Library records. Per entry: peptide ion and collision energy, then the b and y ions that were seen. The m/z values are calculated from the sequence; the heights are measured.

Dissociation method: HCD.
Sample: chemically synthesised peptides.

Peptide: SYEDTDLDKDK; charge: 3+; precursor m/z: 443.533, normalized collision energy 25
1078.490; 11 = y9
949.447; 62 = y8
834.420; 113 = y7
733.373; 110 = y6
711.247; 12 = b6
621.280; 223 = y10 2+
618.346; 129 = y5
539.749; 999 = y9 2+
505.262; 146 = y4
495.172; 6 = b4
475.227; 279 = y8 2+
417.714; 186 = y7 2+
390.235; 102 = y3
380.145; 14 = b3
367.190; 22 = y6 2+
309.676; 56 = y5 2+
262.140; 57 = y2
253.134; 4 = y4 2+
251.103; 229 = b2
195.621; 9 = y3 2+
147.113; 70 = y1

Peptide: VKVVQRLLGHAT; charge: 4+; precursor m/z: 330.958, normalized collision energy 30
710.467; 133 = b6
547.327; 454 = y10 2+
497.793; 635 = y9 2+
407.919; 85 = y11 3+
385.183; 388 = y4
384.230; 271 = y7 2+
355.737; 189 = b6 2+
332.198; 75 = y9 3+
328.162; 233 = y3
327.239; 420 = b3
275.189; 199 = b7 3+
237.494; 62 = b6 3+
228.171; 780 = b2
191.103; 500 = y2
120.066; 999 = y1

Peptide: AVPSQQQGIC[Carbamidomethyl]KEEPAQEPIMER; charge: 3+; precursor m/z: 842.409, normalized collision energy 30
1328.615; 91 = y11
1199.573; 186 = y10
1178.057; 568 = y20 2+
1129.531; 237 = y19 2+
1070.530; 999 = y9
1021.985; 101 = y17 2+
973.477; 183 = y8
957.956; 74 = y16 2+
902.440; 329 = y7
893.927; 257 = y15 2+
808.874; 99 = y13 2+
774.381; 297 = y6
739.373; 164 = b7
645.339; 692 = y5
535.769; 419 = y9 2+
435.202; 63 = y3
175.119; 72 = y1
171.113; 63 = b2

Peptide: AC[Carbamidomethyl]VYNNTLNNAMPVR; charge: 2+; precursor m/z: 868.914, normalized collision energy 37
1505.753; 51 = y13
1406.685; 270 = y12
1243.621; 470 = y11
1129.578; 395 = y10
1015.535; 388 = y9
914.488; 391 = y8
801.404; 380 = y7
687.361; 185 = y6
573.318; 145 = y5
502.281; 306 = y4
371.240; 783 = y3
331.143; 330 = b3
232.075; 999 = b2
175.119; 392 = y1